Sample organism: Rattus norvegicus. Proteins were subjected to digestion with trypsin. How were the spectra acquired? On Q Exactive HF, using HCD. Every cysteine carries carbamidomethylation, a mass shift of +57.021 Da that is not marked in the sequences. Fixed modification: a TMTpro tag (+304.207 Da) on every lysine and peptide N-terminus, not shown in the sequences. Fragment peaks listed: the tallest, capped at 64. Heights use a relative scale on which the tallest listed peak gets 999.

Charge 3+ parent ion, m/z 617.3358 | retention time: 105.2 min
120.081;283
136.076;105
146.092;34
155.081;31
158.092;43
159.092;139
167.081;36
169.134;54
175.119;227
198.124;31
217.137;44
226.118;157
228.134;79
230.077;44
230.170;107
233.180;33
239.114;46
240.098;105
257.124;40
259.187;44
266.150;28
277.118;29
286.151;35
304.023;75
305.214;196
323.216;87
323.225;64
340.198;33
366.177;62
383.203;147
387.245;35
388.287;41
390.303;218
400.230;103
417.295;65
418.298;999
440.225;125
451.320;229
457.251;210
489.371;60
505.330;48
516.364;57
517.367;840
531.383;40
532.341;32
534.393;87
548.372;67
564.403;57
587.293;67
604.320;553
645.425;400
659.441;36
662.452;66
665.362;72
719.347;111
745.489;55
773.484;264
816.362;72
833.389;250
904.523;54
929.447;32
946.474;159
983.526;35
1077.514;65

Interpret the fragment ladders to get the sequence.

Precursor (3+) at m/z 617.3358: neutral mass 1848.986 Da.

Reading the y ions from the C-terminus, with water plus a proton (19.018) as the start:
y1 175.119: +156.101 = R
y3 400.230: +225.111 = a gap (could be P + Q, in either order)
y4 457.251: +57.021 = G
y5 604.320: +147.069 = F
y6 719.347: +115.027 = D
y7 833.389: +114.042 = N
y8 946.474: +113.085 = L/I
y9 1077.514: +131.040 = M
Last y ion to whole peptide (MH+): 772.48 = an unresolved gap

b series, read from the N-terminus, beginning at a proton (1.007):
b1 418.298: +417.291 = L/I with the terminal +304.21
b2 517.367: +99.069 = V
b3 645.425: +128.058 = Q
b4 773.484: +128.059 = Q
b5 904.523: +131.039 = M

What the steps support is LVQQMLNDFG[225.111]R; they leave the rest open. L is written for L/I.

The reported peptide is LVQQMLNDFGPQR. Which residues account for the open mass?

- PQ: calculated 225.111, observed 225.111
The whole peptide comes to 1848.984 Da, against 1848.986 measured.

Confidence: 0.99
Identified fragments: immonium F (120.081) | int(GP) (155.081) | y1-NH3 (158.092) | y1 (175.119) | int(PQ-CO) (198.124) | int(PQ) (226.118) | int(VQ) (228.134) | int(ND) (230.077) | int(QQ) (257.124) | y2-NH3 (286.151) | whole tag (305.214) | y3-NH3 (383.203) | a1 (390.303) | y3 (400.230) | b1 (418.298) | y4-NH3 (440.225) | y4 (457.251) | a2 (489.371) | b2 (517.367) | y5-NH3 (587.293) | y5 (604.320) | b3 (645.425) | y6 (719.347) | a4 (745.489) | b4 (773.484) | y7-NH3 (816.362) | y7 (833.389) | b5 (904.523) | y8-NH3 (929.447) | y8 (946.474) | y9 (1077.514)